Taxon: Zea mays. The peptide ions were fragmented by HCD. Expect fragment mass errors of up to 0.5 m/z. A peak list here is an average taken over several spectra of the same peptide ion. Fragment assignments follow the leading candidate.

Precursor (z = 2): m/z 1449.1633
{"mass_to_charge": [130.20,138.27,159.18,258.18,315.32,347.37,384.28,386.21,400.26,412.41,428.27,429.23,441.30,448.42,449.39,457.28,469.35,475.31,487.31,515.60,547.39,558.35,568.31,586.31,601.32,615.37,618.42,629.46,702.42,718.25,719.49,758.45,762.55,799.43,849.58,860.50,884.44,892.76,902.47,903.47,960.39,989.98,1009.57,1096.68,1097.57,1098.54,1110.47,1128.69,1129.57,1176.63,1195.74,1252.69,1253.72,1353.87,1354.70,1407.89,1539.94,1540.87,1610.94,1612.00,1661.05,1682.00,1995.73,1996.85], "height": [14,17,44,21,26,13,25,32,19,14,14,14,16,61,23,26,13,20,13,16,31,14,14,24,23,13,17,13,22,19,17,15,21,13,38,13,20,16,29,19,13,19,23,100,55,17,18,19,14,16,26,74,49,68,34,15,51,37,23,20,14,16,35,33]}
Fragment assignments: 347.37: y3 +SIK, 448.42: y4 +T, 547.39: y5 +V, 618.42: y6 +A, 762.55: y8 +GS, 849.58: y9 +S, 1009.57: y10 +C(cam), 1096.68: y11 +S, 1195.74: y12 +V, 1252.69: y13 +G, 1353.87: y14 +T, 1539.94: y15 +W, 1610.94: y16 +A, 1682.00: y17 +A, 428.27: b4, 586.31: b6 +SA, 902.47: b10, 130.20: y1-17, 568.31: b6-18, 884.44: b10-18, 400.26: a4, 487.31: a5, 558.35: a6, 702.42: a8, 159.18: imm W, 449.39: y4 isotope, 903.47: b10 isotope, 1097.57: y11 isotope, 1253.72: y13 isotope, 1354.70: y14 isotope, 1540.87: y15 isotope, 1612.00: y16 isotope
Putative IDs: {"LAGWSASGGDPC(cam)GAAWTGVSC(cam)SGSAVTSIK": "very high, 99%"}
Modified residues: carbamidomethylation on C12 and carbamidomethylation on C21; Chemical formula: C122H189N35O43S2; Intensity explained: 63%; Bond coverage: 17 of 29